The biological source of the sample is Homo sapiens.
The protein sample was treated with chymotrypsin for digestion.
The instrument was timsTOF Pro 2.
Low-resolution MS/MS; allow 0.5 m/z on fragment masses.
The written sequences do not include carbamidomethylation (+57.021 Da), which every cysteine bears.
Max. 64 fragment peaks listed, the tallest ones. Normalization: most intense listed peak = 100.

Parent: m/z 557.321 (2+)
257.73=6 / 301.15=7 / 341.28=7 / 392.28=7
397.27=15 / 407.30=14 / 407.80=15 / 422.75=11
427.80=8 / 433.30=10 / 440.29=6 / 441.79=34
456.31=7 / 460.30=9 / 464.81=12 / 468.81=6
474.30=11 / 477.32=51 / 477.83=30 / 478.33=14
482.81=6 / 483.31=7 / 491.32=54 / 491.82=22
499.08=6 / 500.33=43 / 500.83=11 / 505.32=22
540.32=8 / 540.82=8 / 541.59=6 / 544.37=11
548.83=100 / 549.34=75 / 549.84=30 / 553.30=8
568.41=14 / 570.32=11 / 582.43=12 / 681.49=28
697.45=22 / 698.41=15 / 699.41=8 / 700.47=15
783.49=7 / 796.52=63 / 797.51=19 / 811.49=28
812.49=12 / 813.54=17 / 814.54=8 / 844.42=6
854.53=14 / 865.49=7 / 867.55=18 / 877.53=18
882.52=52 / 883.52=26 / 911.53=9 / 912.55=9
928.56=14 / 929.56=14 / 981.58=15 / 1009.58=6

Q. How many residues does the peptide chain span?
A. 10 amino acid residues.

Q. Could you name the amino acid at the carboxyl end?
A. Residue: asparagine (N).

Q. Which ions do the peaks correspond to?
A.
m/z 544.37: y5
m/z 700.47: y6
m/z 813.54: y7
m/z 407.30: y7^2
m/z 928.56: y8
m/z 464.81: y8^2
m/z 500.33: y9^2
m/z 301.15: b3
m/z 570.32: b5
m/z 811.49: b7
m/z 882.52: b8
m/z 441.79: b8^2
m/z 981.58: b9
m/z 796.52: y7-NH3
m/z 911.53: y8-NH3
m/z 397.27: b4-NH3
m/z 553.30: b5-NH3
m/z 865.49: b8-NH3
m/z 783.49: a7
m/z 854.53: a8
m/z 491.32: b9^2 or y9-H2O^2
m/z 797.51: y7-NH3 M+1
m/z 812.49: b7 M+1
m/z 814.54: y7 M+1
m/z 883.52: b8 M+1

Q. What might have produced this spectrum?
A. NADLRKLAVN, near certain, 99%

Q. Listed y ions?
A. y5, y6, y7, y8 and y9.